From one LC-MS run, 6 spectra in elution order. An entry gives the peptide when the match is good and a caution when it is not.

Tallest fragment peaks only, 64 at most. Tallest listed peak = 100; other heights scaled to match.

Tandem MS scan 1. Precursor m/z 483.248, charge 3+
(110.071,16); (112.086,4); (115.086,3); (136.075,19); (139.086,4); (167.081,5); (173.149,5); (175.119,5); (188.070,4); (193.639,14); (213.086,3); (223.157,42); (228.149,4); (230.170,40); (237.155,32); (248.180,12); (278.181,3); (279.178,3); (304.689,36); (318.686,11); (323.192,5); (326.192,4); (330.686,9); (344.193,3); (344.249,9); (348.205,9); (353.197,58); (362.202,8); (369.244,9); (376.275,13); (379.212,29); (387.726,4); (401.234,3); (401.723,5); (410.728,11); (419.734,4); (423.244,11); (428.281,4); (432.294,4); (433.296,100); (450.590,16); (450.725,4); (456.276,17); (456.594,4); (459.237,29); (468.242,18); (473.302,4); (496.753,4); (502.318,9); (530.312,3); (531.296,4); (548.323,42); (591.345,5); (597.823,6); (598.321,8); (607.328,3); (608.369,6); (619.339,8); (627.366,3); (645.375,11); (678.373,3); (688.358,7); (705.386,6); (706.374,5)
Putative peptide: (+229.16)-RSYS(+79.97)PDGK(+229.16) (very strong, 99%)
Mods: a TMT 6/10/11-plex tag on the N-terminus, phosphorylation on S4 and a TMT 6/10/11-plex tag on K8
Assigned peaks:
(110.071,16) <none>; (112.086,4) <imm. R-NH3>; (115.086,3) <none>; (136.075,19) <imm. Y>; (139.086,4) <none>; (167.081,5) <none>; (173.149,5) <none>; (175.119,5) <none>; (188.070,4) <none>; (193.639,14) <b1++>; (213.086,3) <PD internal>; (223.157,42) <none>; (228.149,4) <b2-H2O++>; (230.170,40) <tag ion>; (237.155,32) <b2++>; (248.180,12) <none>; (278.181,3) <none>; (279.178,3) <none>; (304.689,36) <none>; (318.686,11) <b3++>; (323.192,5) <y4++>; (326.192,4) <none>; (330.686,9) <none>; (344.193,3) <none>; (344.249,9) <none>; (348.205,9) <none>; (353.197,58) <b4-H3PO4++>; (362.202,8) <none>; (369.244,9) <none>; (376.275,13) <y1>; (379.212,29) <none>; (387.726,4) <none>; (401.234,3) <none>; (401.723,5) <b5-H3PO4++>; (410.728,11) <none>; (419.734,4) <none>; (423.244,11) <none>; (428.281,4) <none>; (432.294,4) <none>; (433.296,100) <y2>; (450.590,16) <prec-H3PO4+++>; (450.725,4) <none>; (456.276,17) <b2-NH3>; (456.594,4) <none>; (459.237,29) <b6-H3PO4++>; (468.242,18) <none>; (473.302,4) <b2>; (496.753,4) <none>; (502.318,9) <none>; (530.312,3) <y3-H2O>; (531.296,4) <y3-NH3>; (548.323,42) <y3>; (591.345,5) <none>; (597.823,6) <none>; (598.321,8) <none>; (607.328,3) <none>; (608.369,6) <a3>; (619.339,8) <b3-NH3>; (627.366,3) <y4-H2O>; (645.375,11) <y4>; (678.373,3) <none>; (688.358,7) <none>; (705.386,6) <b4-H3PO4>; (706.374,5) <none>

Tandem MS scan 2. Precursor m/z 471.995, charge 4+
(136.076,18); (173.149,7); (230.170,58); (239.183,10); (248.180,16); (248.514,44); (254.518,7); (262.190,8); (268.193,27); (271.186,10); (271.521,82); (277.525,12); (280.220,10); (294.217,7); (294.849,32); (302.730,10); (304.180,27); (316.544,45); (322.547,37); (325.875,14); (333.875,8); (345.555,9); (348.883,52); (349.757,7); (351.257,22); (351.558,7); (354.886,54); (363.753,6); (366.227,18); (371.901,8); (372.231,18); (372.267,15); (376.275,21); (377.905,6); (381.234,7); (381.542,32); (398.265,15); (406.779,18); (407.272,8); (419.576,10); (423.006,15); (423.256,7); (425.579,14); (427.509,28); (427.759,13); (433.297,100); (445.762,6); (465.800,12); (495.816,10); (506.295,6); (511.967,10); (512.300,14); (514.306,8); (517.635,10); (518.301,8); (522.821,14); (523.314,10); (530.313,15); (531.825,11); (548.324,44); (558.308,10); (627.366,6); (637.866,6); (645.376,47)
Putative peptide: (+229.16)-K(+229.16)RS(+79.97)YS(+79.97)PDGK(+229.16) (moderate, 80%) or (+229.16)-K(+229.16)RSY(+79.97)S(+79.97)PDGK(+229.16) (very weak, 10%) or (+229.16)-K(+229.16)RS(+79.97)Y(+79.97)SPDGK(+229.16) (very weak, 10%)
Assigned peaks (first sequence):
(136.076,18) <imm. Y>; (173.149,7) <none>; (230.170,58) <tag ion>; (239.183,10) <none>; (248.180,16) <none>; (248.514,44) <b2+++>; (254.518,7) <none>; (262.190,8) <none>; (268.193,27) <none>; (271.186,10) <none>; (271.521,82) <none>; (277.525,12) <none>; (280.220,10) <none>; (294.217,7) <b1++>; (294.849,32) <none>; (302.730,10) <none>; (304.180,27) <b3+++>; (316.544,45) <none>; (322.547,37) <none>; (325.875,14) <none>; (333.875,8) <none>; (345.555,9) <none>; (348.883,52) <none>; (349.757,7) <none>; (351.257,22) <none>; (351.558,7) <none>; (354.886,54) <none>; (363.753,6) <b2-NH3++>; (366.227,18) <none>; (371.901,8) <none>; (372.231,18) <none>; (372.267,15) <b2++>; (376.275,21) <y1>; (377.905,6) <none>; (381.234,7) <none>; (381.542,32) <none>; (398.265,15) <none>; (406.779,18) <b3-H3PO4++>; (407.272,8) <none>; (419.576,10) <none>; (423.006,15) <none>; (423.256,7) <none>; (425.579,14) <none>; (427.509,28) <none>; (427.759,13) <none>; (433.297,100) <y2>; (445.762,6) <none>; (465.800,12) <none>; (495.816,10) <none>; (506.295,6) <none>; (511.967,10) <none>; (512.300,14) <none>; (514.306,8) <none>; (517.635,10) <none>; (518.301,8) <none>; (522.821,14) <none>; (523.314,10) <none>; (530.313,15) <y3-H2O>; (531.825,11) <none>; (548.324,44) <y3>; (558.308,10) <none>; (627.366,6) <y4-H2O>; (637.866,6) <none>; (645.376,47) <y4>

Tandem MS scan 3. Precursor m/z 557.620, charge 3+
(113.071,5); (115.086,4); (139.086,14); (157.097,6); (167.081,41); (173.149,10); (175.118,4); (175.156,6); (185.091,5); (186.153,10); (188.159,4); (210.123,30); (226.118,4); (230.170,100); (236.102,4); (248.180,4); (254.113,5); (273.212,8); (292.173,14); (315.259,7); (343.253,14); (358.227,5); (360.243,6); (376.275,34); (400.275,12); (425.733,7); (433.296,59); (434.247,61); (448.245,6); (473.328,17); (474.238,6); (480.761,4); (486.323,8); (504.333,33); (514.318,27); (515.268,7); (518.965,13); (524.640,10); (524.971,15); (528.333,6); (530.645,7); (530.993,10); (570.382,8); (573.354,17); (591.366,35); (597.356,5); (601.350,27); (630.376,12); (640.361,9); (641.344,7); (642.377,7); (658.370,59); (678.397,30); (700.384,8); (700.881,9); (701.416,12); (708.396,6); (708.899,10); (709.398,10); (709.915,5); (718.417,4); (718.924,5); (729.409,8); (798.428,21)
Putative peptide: (+229.16)-LGNSGAS(+79.97)PSSAGK(+229.16) (very strong, 99%)
Mods: a TMT 6/10/11-plex tag on the N-terminus, phosphorylation on S7 and a TMT 6/10/11-plex tag on K13
Assigned peaks:
(113.071,5) <none>; (115.086,4) <none>; (139.086,14) <none>; (157.097,6) <PS-CO internal>; (167.081,41) <PS-H2O internal>; (173.149,10) <none>; (175.118,4) <none>; (175.156,6) <none>; (185.091,5) <PS internal>; (186.153,10) <none>; (188.159,4) <none>; (210.123,30) <none>; (226.118,4) <none>; (230.170,100) <tag ion>; (236.102,4) <none>; (248.180,4) <none>; (254.113,5) <none>; (273.212,8) <none>; (292.173,14) <none>; (315.259,7) <a1>; (343.253,14) <b1>; (358.227,5) <none>; (360.243,6) <none>; (376.275,34) <y1>; (400.275,12) <b2>; (425.733,7) <none>; (433.296,59) <y2>; (434.247,61) <none>; (448.245,6) <none>; (473.328,17) <none>; (474.238,6) <none>; (480.761,4) <none>; (486.323,8) <a3>; (504.333,33) <y3>; (514.318,27) <b3>; (515.268,7) <none>; (518.965,13) <none>; (524.640,10) <none>; (524.971,15) <none>; (528.333,6) <none>; (530.645,7) <none>; (530.993,10) <none>; (570.382,8) <none>; (573.354,17) <y4-H2O>; (591.366,35) <y4>; (597.356,5) <none>; (601.350,27) <b4>; (630.376,12) <a5>; (640.361,9) <b5-H2O>; (641.344,7) <b5-NH3>; (642.377,7) <none>; (658.370,59) <b5>; (678.397,30) <y5>; (700.384,8) <none>; (700.881,9) <none>; (701.416,12) <a6>; (708.396,6) <none>; (708.899,10) <none>; (709.398,10) <none>; (709.915,5) <none>; (718.417,4) <none>; (718.924,5) <none>; (729.409,8) <b6>; (798.428,21) <b7-H3PO4>

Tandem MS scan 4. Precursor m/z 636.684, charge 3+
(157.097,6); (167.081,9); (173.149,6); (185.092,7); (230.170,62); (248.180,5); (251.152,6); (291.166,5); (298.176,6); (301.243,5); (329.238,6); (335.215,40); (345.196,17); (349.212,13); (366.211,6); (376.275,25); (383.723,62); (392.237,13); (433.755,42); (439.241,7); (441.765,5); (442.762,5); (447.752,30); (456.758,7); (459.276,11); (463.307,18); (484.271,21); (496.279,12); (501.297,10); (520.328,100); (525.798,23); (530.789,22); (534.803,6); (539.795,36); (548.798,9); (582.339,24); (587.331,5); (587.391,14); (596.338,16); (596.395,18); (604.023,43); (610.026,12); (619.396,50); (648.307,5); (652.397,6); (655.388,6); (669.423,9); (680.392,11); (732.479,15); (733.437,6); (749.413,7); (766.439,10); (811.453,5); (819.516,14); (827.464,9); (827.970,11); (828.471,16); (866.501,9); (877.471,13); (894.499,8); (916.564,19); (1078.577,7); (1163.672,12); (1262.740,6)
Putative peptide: (+229.16)-DRPVS(+79.97)QPSLVGSK(+229.16) (very strong, 99%)
Mods: a TMT 6/10/11-plex tag on the N-terminus, phosphorylation on S5 and a TMT 6/10/11-plex tag on K13
Assigned peaks:
(157.097,6) <VG internal>; (167.081,9) <PS-H2O internal>; (173.149,6) <none>; (185.092,7) <PS internal>; (230.170,62) <tag ion>; (248.180,5) <none>; (251.152,6) <b2++>; (291.166,5) <b3-NH3++>; (298.176,6) <PSL internal>; (301.243,5) <none>; (329.238,6) <none>; (335.215,40) <none>; (345.196,17) <b1>; (349.212,13) <b4++>; (366.211,6) <none>; (376.275,25) <y1>; (383.723,62) <b5-H3PO4++>; (392.237,13) <none>; (433.755,42) <none>; (439.241,7) <none>; (441.765,5) <none>; (442.762,5) <none>; (447.752,30) <b6-H3PO4++>; (456.758,7) <none>; (459.276,11) <none>; (463.307,18) <y2>; (484.271,21) <b2-NH3>; (496.279,12) <b7-H3PO4++>; (501.297,10) <b2>; (520.328,100) <y3>; (525.798,23) <none>; (530.789,22) <none>; (534.803,6) <none>; (539.795,36) <b8-H3PO4++>; (548.798,9) <none>; (582.339,24) <none>; (587.331,5) <none>; (587.391,14) <none>; (596.338,16) <b9-H3PO4++>; (596.395,18) <none>; (604.023,43) <prec-H3PO4+++>; (610.026,12) <none>; (619.396,50) <y4>; (648.307,5) <none>; (652.397,6) <none>; (655.388,6) <y11-H3PO4++>; (669.423,9) <none>; (680.392,11) <b4-NH3>; (732.479,15) <y5>; (733.437,6) <y12-H3PO4++>; (749.413,7) <none>; (766.439,10) <b5-H3PO4>; (811.453,5) <none>; (819.516,14) <y6>; (827.464,9) <none>; (827.970,11) <none>; (828.471,16) <none>; (866.501,9) <none>; (877.471,13) <none>; (894.499,8) <b6-H3PO4>; (916.564,19) <y7>; (1078.577,7) <b8-H3PO4>; (1163.672,12) <none>; (1262.740,6) <none>

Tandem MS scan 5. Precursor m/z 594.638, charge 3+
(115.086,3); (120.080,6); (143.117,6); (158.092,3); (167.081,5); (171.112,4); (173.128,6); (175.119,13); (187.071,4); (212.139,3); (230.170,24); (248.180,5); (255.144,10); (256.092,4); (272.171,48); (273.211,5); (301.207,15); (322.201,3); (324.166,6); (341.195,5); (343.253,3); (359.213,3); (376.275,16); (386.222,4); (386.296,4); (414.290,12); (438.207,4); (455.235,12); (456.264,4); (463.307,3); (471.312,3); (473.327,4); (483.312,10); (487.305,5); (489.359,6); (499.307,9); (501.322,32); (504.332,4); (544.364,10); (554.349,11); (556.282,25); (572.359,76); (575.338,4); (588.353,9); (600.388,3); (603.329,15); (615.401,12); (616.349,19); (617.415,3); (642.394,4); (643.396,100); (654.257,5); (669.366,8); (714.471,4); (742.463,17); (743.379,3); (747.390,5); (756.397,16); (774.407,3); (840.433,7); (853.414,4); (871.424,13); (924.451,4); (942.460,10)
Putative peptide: (+229.16)-ALSAAVADSLTNS(+79.97)PR (very strong, 99%)
Mods: a TMT 6/10/11-plex tag on the N-terminus and phosphorylation on S13
Assigned peaks:
(115.086,3) <none>; (120.080,6) <none>; (143.117,6) <AV-CO internal>; (158.092,3) <y1-NH3>; (167.081,5) <none>; (171.112,4) <AV internal>; (173.128,6) <none>; (175.119,13) <y1>; (187.071,4) <AD internal>; (212.139,3) <none>; (230.170,24) <tag ion>; (248.180,5) <none>; (255.144,10) <y2-NH3>; (256.092,4) <none>; (272.171,48) <y2>; (273.211,5) <a1>; (301.207,15) <b1>; (322.201,3) <none>; (324.166,6) <none>; (341.195,5) <y3-H3PO4>; (343.253,3) <none>; (359.213,3) <none>; (376.275,16) <none>; (386.222,4) <none>; (386.296,4) <a2>; (414.290,12) <b2>; (438.207,4) <none>; (455.235,12) <y4-H3PO4>; (456.264,4) <none>; (463.307,3) <none>; (471.312,3) <none>; (473.327,4) <a3>; (483.312,10) <b3-H2O>; (487.305,5) <none>; (489.359,6) <none>; (499.307,9) <none>; (501.322,32) <b3>; (504.332,4) <none>; (544.364,10) <a4>; (554.349,11) <b4-H2O>; (556.282,25) <y5-H3PO4>; (572.359,76) <b4>; (575.338,4) <none>; (588.353,9) <none>; (600.388,3) <none>; (603.329,15) <none>; (615.401,12) <a5>; (616.349,19) <none>; (617.415,3) <none>; (642.394,4) <none>; (643.396,100) <b5>; (654.257,5) <y5>; (669.366,8) <y6-H3PO4>; (714.471,4) <a6>; (742.463,17) <b6>; (743.379,3) <none>; (747.390,5) <none>; (756.397,16) <y7-H3PO4>; (774.407,3) <none>; (840.433,7) <none>; (853.414,4) <none>; (871.424,13) <y8-H3PO4>; (924.451,4) <none>; (942.460,10) <y9-H3PO4>

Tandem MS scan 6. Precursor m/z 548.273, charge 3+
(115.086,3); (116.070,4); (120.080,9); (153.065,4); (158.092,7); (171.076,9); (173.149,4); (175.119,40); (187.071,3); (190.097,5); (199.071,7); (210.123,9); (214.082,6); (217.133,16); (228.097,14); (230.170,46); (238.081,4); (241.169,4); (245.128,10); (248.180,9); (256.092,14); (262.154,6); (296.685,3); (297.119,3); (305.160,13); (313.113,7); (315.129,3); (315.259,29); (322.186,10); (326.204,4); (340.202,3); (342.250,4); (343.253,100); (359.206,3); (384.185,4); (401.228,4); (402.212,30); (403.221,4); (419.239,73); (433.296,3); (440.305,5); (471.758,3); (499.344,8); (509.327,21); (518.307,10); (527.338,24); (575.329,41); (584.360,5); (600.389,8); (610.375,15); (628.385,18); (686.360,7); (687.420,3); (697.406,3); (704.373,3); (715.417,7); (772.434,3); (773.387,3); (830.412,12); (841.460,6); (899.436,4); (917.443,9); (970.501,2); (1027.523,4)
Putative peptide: (+229.16)-LPSTSGS(+79.97)EGVPFR (very strong, 99%)
Mods: a TMT 6/10/11-plex tag on the N-terminus and phosphorylation on S7
Assigned peaks:
(115.086,3) <none>; (116.070,4) <none>; (120.080,9) <imm. F>; (153.065,4) <none>; (158.092,7) <y1-NH3>; (171.076,9) <none>; (173.149,4) <none>; (175.119,40) <y1>; (187.071,3) <EG internal>; (190.097,5) <none>; (199.071,7) <none>; (210.123,9) <y3++>; (214.082,6) <none>; (217.133,16) <PF-CO internal>; (228.097,14) <none>; (230.170,46) <tag ion>; (238.081,4) <none>; (241.169,4) <none>; (245.128,10) <PF internal>; (248.180,9) <none>; (256.092,14) <none>; (262.154,6) <none>; (296.685,3) <none>; (297.119,3) <none>; (305.160,13) <y2-NH3>; (313.113,7) <none>; (315.129,3) <none>; (315.259,29) <a1>; (322.186,10) <y2>; (326.204,4) <none>; (340.202,3) <none>; (342.250,4) <none>; (343.253,100) <b1>; (359.206,3) <none>; (384.185,4) <none>; (401.228,4) <y3-H2O>; (402.212,30) <y3-NH3>; (403.221,4) <none>; (419.239,73) <y3>; (433.296,3) <none>; (440.305,5) <b2>; (471.758,3) <none>; (499.344,8) <a3>; (509.327,21) <b3-H2O>; (518.307,10) <y4>; (527.338,24) <b3>; (575.329,41) <y5>; (584.360,5) <none>; (600.389,8) <a4>; (610.375,15) <b4-H2O>; (628.385,18) <b4>; (686.360,7) <y6-H2O>; (687.420,3) <a5>; (697.406,3) <b5-H2O>; (704.373,3) <y6>; (715.417,7) <b5>; (772.434,3) <b6>; (773.387,3) <y7-H3PO4>; (830.412,12) <y8-H3PO4>; (841.460,6) <b7-H3PO4>; (899.436,4) <none>; (917.443,9) <y9-H3PO4>; (970.501,2) <b8-H3PO4>; (1027.523,4) <b9-H3PO4>

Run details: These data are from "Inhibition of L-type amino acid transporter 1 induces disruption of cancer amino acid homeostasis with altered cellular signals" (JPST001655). The sample originates from Homo sapiens. Conditions of this sample: material: biliary tract cancer cells; strain: KKU-100; time: 15 min; extract: Fe(III)-IMAC phosphopeptide enrichment. The proteins underwent trypsin digestion. MS/MS acquired on Q Exactive.